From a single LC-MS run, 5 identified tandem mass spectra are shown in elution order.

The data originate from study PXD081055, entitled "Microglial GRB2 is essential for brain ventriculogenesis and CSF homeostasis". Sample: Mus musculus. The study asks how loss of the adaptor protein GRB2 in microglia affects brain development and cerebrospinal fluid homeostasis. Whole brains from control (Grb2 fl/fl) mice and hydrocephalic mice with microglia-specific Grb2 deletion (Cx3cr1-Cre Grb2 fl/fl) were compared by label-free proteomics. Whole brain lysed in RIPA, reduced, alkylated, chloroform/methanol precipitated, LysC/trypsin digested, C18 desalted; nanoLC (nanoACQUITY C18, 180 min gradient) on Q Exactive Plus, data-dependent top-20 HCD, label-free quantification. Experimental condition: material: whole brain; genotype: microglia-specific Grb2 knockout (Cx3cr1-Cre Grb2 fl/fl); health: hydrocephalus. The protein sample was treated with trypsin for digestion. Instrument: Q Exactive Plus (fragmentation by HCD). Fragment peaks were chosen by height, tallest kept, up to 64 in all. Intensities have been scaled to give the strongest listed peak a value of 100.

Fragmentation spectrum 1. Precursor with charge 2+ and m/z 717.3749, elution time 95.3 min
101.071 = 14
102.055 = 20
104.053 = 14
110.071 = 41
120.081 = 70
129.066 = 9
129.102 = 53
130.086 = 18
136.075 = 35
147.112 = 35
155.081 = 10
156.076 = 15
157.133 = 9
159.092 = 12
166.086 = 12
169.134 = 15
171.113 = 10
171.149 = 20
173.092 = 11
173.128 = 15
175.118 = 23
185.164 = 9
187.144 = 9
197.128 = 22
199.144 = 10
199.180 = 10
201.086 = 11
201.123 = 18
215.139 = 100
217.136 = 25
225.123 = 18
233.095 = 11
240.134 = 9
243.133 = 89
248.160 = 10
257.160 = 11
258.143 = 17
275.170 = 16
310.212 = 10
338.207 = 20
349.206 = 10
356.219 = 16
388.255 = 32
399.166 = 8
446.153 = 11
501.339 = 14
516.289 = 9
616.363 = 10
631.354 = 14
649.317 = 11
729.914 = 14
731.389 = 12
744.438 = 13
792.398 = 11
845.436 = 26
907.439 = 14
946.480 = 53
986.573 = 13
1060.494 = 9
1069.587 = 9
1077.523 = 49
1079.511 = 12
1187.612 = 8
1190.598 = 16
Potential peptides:
1. ELIMTNDDILQK as its M+1 isotope [90%]
Peaks accounted for:
101.071 = 14 (Imm-Q)
102.055 = 20 (a1+)
104.053 = 14 (Imm-M)
110.071 = 41 (unknown)
120.081 = 70 (unknown)
129.066 = 9 (unknown)
129.102 = 53 (y1-H2O+)
130.086 = 18 (y1-NH3+)
136.075 = 35 (unknown)
147.112 = 35 (y1+)
155.081 = 10 (unknown)
156.076 = 15 (unknown)
157.133 = 9 (unknown)
159.092 = 12 (unknown)
166.086 = 12 (unknown)
169.134 = 15 (unknown)
171.113 = 10 (unknown)
171.149 = 20 (unknown)
173.092 = 11 (unknown)
173.128 = 15 (unknown)
175.118 = 23 (unknown)
185.164 = 9 (unknown)
187.144 = 9 (unknown)
197.128 = 22 (unknown)
199.144 = 10 (unknown)
199.180 = 10 (unknown)
201.086 = 11 (unknown)
201.123 = 18 (unknown)
215.139 = 100 (a2+)
217.136 = 25 (unknown)
225.123 = 18 (b2-H2O+)
233.095 = 11 (internal MT)
240.134 = 9 (unknown)
243.133 = 89 (b2+)
248.160 = 10 (unknown)
257.160 = 11 (y2-H2O+)
258.143 = 17 (y2-NH3+)
275.170 = 16 (y2+)
310.212 = 10 (unknown)
338.207 = 20 (b3-H2O+)
349.206 = 10 (unknown)
356.219 = 16 (b3+)
388.255 = 32 (y3+)
399.166 = 8 (unknown)
446.153 = 11 (internal TNDD)
501.339 = 14 (y4+)
516.289 = 9 (unknown)
616.363 = 10 (y5+)
631.354 = 14 (unknown)
649.317 = 11 (unknown)
729.914 = 14 (unknown)
731.389 = 12 (y6+)
744.438 = 13 (unknown)
792.398 = 11 (unknown)
845.436 = 26 (y7+)
907.439 = 14 (unknown)
946.480 = 53 (y8+)
986.573 = 13 (unknown)
1060.494 = 9 (y9-NH3+)
1069.587 = 9 (unknown)
1077.523 = 49 (y9+)
1079.511 = 12 (unknown)
1187.612 = 8 (unknown)
1190.598 = 16 (y10+)

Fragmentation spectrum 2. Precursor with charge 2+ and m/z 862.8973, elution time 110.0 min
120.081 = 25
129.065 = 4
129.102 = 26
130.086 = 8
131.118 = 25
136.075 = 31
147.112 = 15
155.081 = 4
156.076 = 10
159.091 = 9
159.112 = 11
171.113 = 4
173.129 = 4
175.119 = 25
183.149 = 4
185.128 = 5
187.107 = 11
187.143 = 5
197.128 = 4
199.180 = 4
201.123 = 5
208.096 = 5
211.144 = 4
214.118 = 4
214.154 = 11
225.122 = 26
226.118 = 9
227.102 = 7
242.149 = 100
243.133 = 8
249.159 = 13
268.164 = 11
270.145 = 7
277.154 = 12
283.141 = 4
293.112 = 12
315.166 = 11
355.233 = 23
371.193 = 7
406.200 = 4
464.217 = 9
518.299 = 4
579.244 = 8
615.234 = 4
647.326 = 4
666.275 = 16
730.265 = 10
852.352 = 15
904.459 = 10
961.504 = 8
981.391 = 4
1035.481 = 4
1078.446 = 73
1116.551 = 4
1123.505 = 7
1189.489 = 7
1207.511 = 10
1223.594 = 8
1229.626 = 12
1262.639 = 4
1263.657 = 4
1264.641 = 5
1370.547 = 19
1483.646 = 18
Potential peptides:
1. LQLYEPEWSDDMAK [99%]
Peaks accounted for:
120.081 = 25 (unknown)
129.065 = 4 (unknown)
129.102 = 26 (y1-H2O+)
130.086 = 8 (y1-NH3+)
131.118 = 25 (unknown)
136.075 = 31 (Imm-Y)
147.112 = 15 (y1+)
155.081 = 4 (unknown)
156.076 = 10 (unknown)
159.091 = 9 (Imm-W)
159.112 = 11 (unknown)
171.113 = 4 (unknown)
173.129 = 4 (unknown)
175.119 = 25 (unknown)
183.149 = 4 (unknown)
185.128 = 5 (unknown)
187.107 = 11 (unknown)
187.143 = 5 (unknown)
197.128 = 4 (unknown)
199.180 = 4 (unknown)
201.123 = 5 (y2-NH3+)
208.096 = 5 (unknown)
211.144 = 4 (unknown)
214.118 = 4 (unknown)
214.154 = 11 (a2+)
225.122 = 26 (b2-NH3+)
226.118 = 9 (unknown)
227.102 = 7 (internal EP)
242.149 = 100 (b2+)
243.133 = 8 (unknown)
249.159 = 13 (internal LY-CO)
268.164 = 11 (unknown)
270.145 = 7 (unknown)
277.154 = 12 (internal LY)
283.141 = 4 (unknown)
293.112 = 12 (internal YE)
315.166 = 11 (unknown)
355.233 = 23 (b3+)
371.193 = 7 (unknown)
406.200 = 4 (unknown)
464.217 = 9 (y4+)
518.299 = 4 (b4+)
579.244 = 8 (y5+)
615.234 = 4 (unknown)
647.326 = 4 (unknown)
666.275 = 16 (y6+)
730.265 = 10 (internal PEWSDD)
852.352 = 15 (y7+)
904.459 = 10 (unknown)
961.504 = 8 (unknown)
981.391 = 4 (y8+)
1035.481 = 4 (unknown)
1078.446 = 73 (y9+)
1116.551 = 4 (unknown)
1123.505 = 7 (unknown)
1189.489 = 7 (y10-H2O+)
1207.511 = 10 (unknown)
1223.594 = 8 (unknown)
1229.626 = 12 (unknown)
1262.639 = 4 (unknown)
1263.657 = 4 (unknown)
1264.641 = 5 (unknown)
1370.547 = 19 (y11+)
1483.646 = 18 (y12+)

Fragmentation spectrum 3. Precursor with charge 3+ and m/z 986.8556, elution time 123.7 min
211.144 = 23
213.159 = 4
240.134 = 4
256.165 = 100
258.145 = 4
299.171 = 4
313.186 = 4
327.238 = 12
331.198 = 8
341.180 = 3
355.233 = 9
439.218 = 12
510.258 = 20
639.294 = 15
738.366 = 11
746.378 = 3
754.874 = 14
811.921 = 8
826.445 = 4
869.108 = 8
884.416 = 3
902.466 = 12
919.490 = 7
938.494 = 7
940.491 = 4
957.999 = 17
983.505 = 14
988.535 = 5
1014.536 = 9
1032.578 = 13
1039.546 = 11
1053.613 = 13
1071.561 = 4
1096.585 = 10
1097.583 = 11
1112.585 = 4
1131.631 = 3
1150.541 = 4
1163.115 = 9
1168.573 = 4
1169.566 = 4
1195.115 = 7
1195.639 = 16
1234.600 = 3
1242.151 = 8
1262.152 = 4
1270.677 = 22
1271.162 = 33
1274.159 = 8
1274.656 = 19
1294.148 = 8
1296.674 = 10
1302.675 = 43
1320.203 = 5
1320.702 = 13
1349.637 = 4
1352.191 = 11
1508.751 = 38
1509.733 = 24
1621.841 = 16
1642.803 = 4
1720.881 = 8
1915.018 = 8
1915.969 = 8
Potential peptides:
1. AALVGGTTM[Oxidation]IIGHVLPDKETSLVEAYEK [99%]
Peaks accounted for:
211.144 = 23 (internal LP)
213.159 = 4 (internal LV)
240.134 = 4 (unknown)
256.165 = 100 (b3+)
258.145 = 4 (y2-H2O+)
299.171 = 4 (unknown)
313.186 = 4 (unknown)
327.238 = 12 (a4+)
331.198 = 8 (unknown)
341.180 = 3 (internal PDK)
355.233 = 9 (b4+)
439.218 = 12 (y3+)
510.258 = 20 (y4+)
639.294 = 15 (y5+)
738.366 = 11 (y6+)
746.378 = 3 (y13-NH3++)
754.874 = 14 (y13++)
811.921 = 8 (unknown)
826.445 = 4 (unknown)
869.108 = 8 (unknown)
884.416 = 3 (unknown)
902.466 = 12 (unknown)
919.490 = 7 (unknown)
938.494 = 7 (y8+)
940.491 = 4 (unknown)
957.999 = 17 (y17++)
983.505 = 14 (unknown)
988.535 = 5 (unknown)
1014.536 = 9 (y18++)
1032.578 = 13 (unknown)
1039.546 = 11 (y9+)
1053.613 = 13 (unknown)
1071.561 = 4 (unknown)
1096.585 = 10 (unknown)
1097.583 = 11 (unknown)
1112.585 = 4 (unknown)
1131.631 = 3 (unknown)
1150.541 = 4 (y10-H2O+)
1163.115 = 9 (y21-CH4SO++)
1168.573 = 4 (y10+)
1169.566 = 4 (unknown)
1195.115 = 7 (y21++)
1195.639 = 16 (unknown)
1234.600 = 3 (unknown)
1242.151 = 8 (y23-CH4SO++)
1262.152 = 4 (unknown)
1270.677 = 22 (unknown)
1271.162 = 33 (unknown)
1274.159 = 8 (y23++)
1274.656 = 19 (y23++ 13C)
1294.148 = 8 (y24-NH3++)
1296.674 = 10 (y11+)
1302.675 = 43 (y24++)
1320.203 = 5 (y25-CH4SO++)
1320.702 = 13 (y25-CH4SO++ 13C)
1349.637 = 4 (unknown)
1352.191 = 11 (y25++)
1508.751 = 38 (y13+)
1509.733 = 24 (unknown)
1621.841 = 16 (y14+)
1642.803 = 4 (unknown)
1720.881 = 8 (y15+)
1915.018 = 8 (y17+)
1915.969 = 8 (unknown)

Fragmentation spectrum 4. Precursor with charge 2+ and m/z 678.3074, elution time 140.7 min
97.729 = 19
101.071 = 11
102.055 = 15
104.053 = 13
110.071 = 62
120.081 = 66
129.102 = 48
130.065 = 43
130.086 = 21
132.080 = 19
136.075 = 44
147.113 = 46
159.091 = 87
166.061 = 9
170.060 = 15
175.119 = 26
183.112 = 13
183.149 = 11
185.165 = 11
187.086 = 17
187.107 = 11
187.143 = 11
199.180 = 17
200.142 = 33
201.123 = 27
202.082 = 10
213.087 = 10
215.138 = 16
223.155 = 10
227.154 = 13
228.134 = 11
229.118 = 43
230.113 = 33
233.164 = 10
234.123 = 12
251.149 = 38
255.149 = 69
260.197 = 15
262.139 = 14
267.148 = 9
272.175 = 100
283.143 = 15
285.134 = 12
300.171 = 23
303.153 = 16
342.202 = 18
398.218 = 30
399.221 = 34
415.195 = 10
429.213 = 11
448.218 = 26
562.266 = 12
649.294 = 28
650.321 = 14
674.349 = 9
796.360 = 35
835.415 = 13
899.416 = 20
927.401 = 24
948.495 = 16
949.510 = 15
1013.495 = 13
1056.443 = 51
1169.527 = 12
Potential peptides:
1. WLEMFSNWDK [99%]
Peaks accounted for:
97.729 = 19 (unknown)
101.071 = 11 (unknown)
102.055 = 15 (Imm-E)
104.053 = 13 (Imm-M)
110.071 = 62 (unknown)
120.081 = 66 (Imm-F)
129.102 = 48 (y1-H2O+)
130.065 = 43 (unknown)
130.086 = 21 (y1-NH3+)
132.080 = 19 (unknown)
136.075 = 44 (unknown)
147.113 = 46 (y1+)
159.091 = 87 (Imm-W)
166.061 = 9 (unknown)
170.060 = 15 (unknown)
175.119 = 26 (unknown)
183.112 = 13 (unknown)
183.149 = 11 (unknown)
185.165 = 11 (unknown)
187.086 = 17 (unknown)
187.107 = 11 (unknown)
187.143 = 11 (unknown)
199.180 = 17 (unknown)
200.142 = 33 (unknown)
201.123 = 27 (unknown)
202.082 = 10 (unknown)
213.087 = 10 (unknown)
215.138 = 16 (unknown)
223.155 = 10 (unknown)
227.154 = 13 (unknown)
228.134 = 11 (unknown)
229.118 = 43 (unknown)
230.113 = 33 (unknown)
233.164 = 10 (unknown)
234.123 = 12 (unknown)
251.149 = 38 (unknown)
255.149 = 69 (unknown)
260.197 = 15 (unknown)
262.139 = 14 (y2+)
267.148 = 9 (unknown)
272.175 = 100 (a2+)
283.143 = 15 (unknown)
285.134 = 12 (unknown)
300.171 = 23 (b2+)
303.153 = 16 (unknown)
342.202 = 18 (unknown)
398.218 = 30 (unknown)
399.221 = 34 (unknown)
415.195 = 10 (unknown)
429.213 = 11 (b3+)
448.218 = 26 (y3+)
562.266 = 12 (y4+)
649.294 = 28 (y5+)
650.321 = 14 (unknown)
674.349 = 9 (unknown)
796.360 = 35 (y6+)
835.415 = 13 (unknown)
899.416 = 20 (unknown)
927.401 = 24 (y7+)
948.495 = 16 (unknown)
949.510 = 15 (unknown)
1013.495 = 13 (unknown)
1056.443 = 51 (y8+)
1169.527 = 12 (y9+)

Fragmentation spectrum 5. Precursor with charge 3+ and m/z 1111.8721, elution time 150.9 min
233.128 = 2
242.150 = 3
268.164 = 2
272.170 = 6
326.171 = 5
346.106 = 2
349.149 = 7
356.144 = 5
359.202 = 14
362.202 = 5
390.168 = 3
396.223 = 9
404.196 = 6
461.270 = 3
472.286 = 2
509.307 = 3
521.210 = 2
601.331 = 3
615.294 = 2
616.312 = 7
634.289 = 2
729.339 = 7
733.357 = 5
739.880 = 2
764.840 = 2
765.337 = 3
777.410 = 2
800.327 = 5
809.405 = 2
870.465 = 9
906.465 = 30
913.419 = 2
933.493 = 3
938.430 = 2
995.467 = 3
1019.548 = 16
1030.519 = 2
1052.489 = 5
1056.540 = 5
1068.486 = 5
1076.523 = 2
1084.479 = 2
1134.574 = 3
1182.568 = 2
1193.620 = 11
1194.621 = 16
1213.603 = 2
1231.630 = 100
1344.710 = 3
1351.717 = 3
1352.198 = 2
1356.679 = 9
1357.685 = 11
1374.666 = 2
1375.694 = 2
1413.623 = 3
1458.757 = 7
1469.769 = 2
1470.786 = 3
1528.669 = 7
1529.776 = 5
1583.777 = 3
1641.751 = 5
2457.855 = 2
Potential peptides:
1. VEKEENPEESIEDIYANIPDLPSSYIPSR [99%]
Peaks accounted for:
233.128 = 2 (unknown)
242.150 = 3 (unknown)
268.164 = 2 (unknown)
272.170 = 6 (unknown)
326.171 = 5 (internal IPD)
346.106 = 2 (unknown)
349.149 = 7 (internal YAN)
356.144 = 5 (internal PEE)
359.202 = 14 (y3+)
362.202 = 5 (unknown)
390.168 = 3 (unknown)
396.223 = 9 (internal ANIP)
404.196 = 6 (unknown)
461.270 = 3 (unknown)
472.286 = 2 (y4+)
509.307 = 3 (unknown)
521.210 = 2 (unknown)
601.331 = 3 (unknown)
615.294 = 2 (b5+)
616.312 = 7 (y11++)
634.289 = 2 (b11-NH3++)
729.339 = 7 (b6+)
733.357 = 5 (unknown)
739.880 = 2 (unknown)
764.840 = 2 (b13++)
765.337 = 3 (b13++ 13C)
777.410 = 2 (unknown)
800.327 = 5 (unknown)
809.405 = 2 (y7+)
870.465 = 9 (unknown)
906.465 = 30 (y8+)
913.419 = 2 (unknown)
933.493 = 3 (unknown)
938.430 = 2 (b16++)
995.467 = 3 (b17++)
1019.548 = 16 (y9+)
1030.519 = 2 (unknown)
1052.489 = 5 (unknown)
1056.540 = 5 (unknown)
1068.486 = 5 (unknown)
1076.523 = 2 (unknown)
1084.479 = 2 (b9+)
1134.574 = 3 (y10+)
1182.568 = 2 (unknown)
1193.620 = 11 (unknown)
1194.621 = 16 (unknown)
1213.603 = 2 (y11-H2O+)
1231.630 = 100 (y11+)
1344.710 = 3 (y12+)
1351.717 = 3 (unknown)
1352.198 = 2 (unknown)
1356.679 = 9 (unknown)
1357.685 = 11 (unknown)
1374.666 = 2 (unknown)
1375.694 = 2 (unknown)
1413.623 = 3 (b12+)
1458.757 = 7 (y13+)
1469.769 = 2 (unknown)
1470.786 = 3 (unknown)
1528.669 = 7 (b13+)
1529.776 = 5 (y14+)
1583.777 = 3 (unknown)
1641.751 = 5 (b14+)
2457.855 = 2 (unknown)